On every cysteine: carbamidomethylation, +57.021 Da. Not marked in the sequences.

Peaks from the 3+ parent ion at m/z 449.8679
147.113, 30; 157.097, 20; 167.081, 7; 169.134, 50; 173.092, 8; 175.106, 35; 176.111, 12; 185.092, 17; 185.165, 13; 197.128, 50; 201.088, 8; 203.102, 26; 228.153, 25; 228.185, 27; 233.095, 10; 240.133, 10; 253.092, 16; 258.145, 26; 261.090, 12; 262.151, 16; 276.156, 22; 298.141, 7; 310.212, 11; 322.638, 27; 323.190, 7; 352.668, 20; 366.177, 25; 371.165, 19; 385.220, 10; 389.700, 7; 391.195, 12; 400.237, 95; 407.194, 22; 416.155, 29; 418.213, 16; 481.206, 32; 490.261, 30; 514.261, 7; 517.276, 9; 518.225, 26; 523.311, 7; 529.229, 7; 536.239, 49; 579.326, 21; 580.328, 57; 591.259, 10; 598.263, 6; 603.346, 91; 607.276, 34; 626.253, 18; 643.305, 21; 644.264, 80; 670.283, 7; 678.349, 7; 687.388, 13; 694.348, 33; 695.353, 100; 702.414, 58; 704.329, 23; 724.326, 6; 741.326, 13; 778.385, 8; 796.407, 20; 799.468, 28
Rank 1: YDHLDPAEMEK 99%
Modifications: none
Molecular formula: C58H86N14O21S
Calculated mass: 1346.5813 Da
Error: +0.4 ppm
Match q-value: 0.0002
Protein match: Heat shock 70 kDa protein 4L (HSPA4L, A0A9L0R8B3)
Location: 829-839
Protein's organism: Equus caballus
Stretches of unproven order: Y1-H3, L4-D5
Peak labels:
147.113 → y1 +K
276.156 → y2 +E
407.194 → y3 +M
536.239 → y4 +E
607.276 → y5 +A
704.329 → y6 +P
352.668 → y6(2+)
416.155 → b3 +YDH
644.264 → b5 +LD
322.638 → b5(2+)
741.326 → b6 +P
371.165 → b6(2+)
258.145 → y2-H2O
518.225 → y4-H2O
261.090 → b2-H2O
626.253 → b5-H2O
298.141 → PAE internal
366.177 → DHL internal
481.206 → DHLD internal
Another precursor seems to contribute: VPVLVESR, 2+, precursor 449.77. Ions: b2 197.128, y2 262.151, y3 391.195, y4 490.261, y5 603.346, y6 702.414, y7 799.468

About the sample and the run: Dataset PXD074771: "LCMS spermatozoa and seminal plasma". The biological material was derived from Equus caballus. Sample conditions: material: spermatozoa (semen pellet). Digestion: trypsin. The fragmentation method was HCD, and the measurements were made on Q Exactive HF.